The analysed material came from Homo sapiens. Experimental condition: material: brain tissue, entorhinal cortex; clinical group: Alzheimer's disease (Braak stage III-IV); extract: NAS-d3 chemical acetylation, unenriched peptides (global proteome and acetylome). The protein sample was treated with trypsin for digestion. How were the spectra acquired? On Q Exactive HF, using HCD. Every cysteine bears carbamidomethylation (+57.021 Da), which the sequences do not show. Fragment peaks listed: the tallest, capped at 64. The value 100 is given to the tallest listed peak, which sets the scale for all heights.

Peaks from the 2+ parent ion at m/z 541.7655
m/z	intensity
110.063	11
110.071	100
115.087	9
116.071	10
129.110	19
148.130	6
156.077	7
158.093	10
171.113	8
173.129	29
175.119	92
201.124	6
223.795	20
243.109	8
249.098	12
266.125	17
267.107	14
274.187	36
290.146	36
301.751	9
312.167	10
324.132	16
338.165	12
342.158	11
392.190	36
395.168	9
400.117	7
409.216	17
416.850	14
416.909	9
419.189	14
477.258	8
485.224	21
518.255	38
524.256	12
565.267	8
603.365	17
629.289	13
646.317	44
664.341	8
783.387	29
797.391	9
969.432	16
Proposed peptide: IGEHQVEDR
Probability: 99%
Formula: C44H71N15O17 | Calculated monoisotopic mass: 1081.5152 Da | Mass error: +1.1 ppm | Share of listed intensity explained: 60% | Cleavages seen: 8 of 8 | Taxon: Homo sapiens | Measured neutral mass: 1081.516 Da
Fragment annotation:
110.063	11	?
110.071	100	imm. H
115.087	9	?
116.071	10	?
129.110	19	?
148.130	6	?
156.077	7	?
158.093	10	y1-NH3
171.113	8	b2
173.129	29	?
175.119	92	y1
201.124	6	?
223.795	20	?
243.109	8	?
249.098	12	EH-H2O internal
266.125	17	HQ internal
267.107	14	EH internal
274.187	36	?
290.146	36	y2
301.751	9	?
312.167	10	?
324.132	16	GEH internal
338.165	12	?
342.158	11	?
392.190	36	y6++
395.168	9	EHQ internal
400.117	7	?
409.216	17	?
416.850	14	?
416.909	9	?
419.189	14	y3
477.258	8	?
485.224	21	y8++
518.255	38	y4
524.256	12	?
565.267	8	?
603.365	17	?
629.289	13	y5-NH3
646.317	44	y5
664.341	8	b6
783.387	29	?
797.391	9	?
969.432	16	y8